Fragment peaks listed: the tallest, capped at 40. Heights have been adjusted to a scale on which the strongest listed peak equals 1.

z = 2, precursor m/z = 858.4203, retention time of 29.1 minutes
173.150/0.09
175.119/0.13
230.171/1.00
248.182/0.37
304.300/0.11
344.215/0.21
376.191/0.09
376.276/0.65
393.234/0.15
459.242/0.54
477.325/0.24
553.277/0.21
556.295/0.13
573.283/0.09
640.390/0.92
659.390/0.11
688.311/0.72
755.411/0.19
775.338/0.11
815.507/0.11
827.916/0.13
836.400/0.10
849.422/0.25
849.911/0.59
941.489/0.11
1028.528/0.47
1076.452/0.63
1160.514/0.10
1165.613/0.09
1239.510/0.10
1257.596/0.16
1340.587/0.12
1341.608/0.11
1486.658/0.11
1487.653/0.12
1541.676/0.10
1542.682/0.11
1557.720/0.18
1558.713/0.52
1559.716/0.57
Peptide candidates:
- [+229.1629]-NDNDSWDYTK[+229.1629] 0.99
Mods: a TMT 6/10/11-plex tag on the N-terminus and a TMT 6/10/11-plex tag on K10 | Formula: C69[13C]8H112N16[15N]2O26 | Theoretical neutral mass: 1714.8204 Da | Error: +3.3 ppm | Share of listed intensity explained: 65% | Cleavages seen: 9 of 9 | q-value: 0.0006 | Precursor neutral mass: 1714.826 Da | Order taken from the database: none
Assignments:
230.171,tag ion
344.215,b(1)
376.276,y(1)
459.242,b(2)
477.325,y(2)
573.283,b(3)
640.390,y(3)
688.311,b(4)
755.411,y(4)
775.338,b(5)
849.422,p-H2O^2
849.911,p-NH3^2
941.489,y(5)
1028.528,y(6)
1076.452,b(7)
1239.510,b(8)
1257.596,y(8)

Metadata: The sample was obtained from Rattus norvegicus. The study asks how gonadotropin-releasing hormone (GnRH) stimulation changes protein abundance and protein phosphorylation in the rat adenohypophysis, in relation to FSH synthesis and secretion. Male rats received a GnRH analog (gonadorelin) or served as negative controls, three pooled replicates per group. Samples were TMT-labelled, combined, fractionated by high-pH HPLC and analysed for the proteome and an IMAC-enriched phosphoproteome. Conditions of this sample: material: adenohypophysis; multiplexed conditions: negative control and GnRH (gonadorelin) treated. The digestion used trypsin. For these measurements the instrument was Q Exactive HF and fragmentation was done by HCD.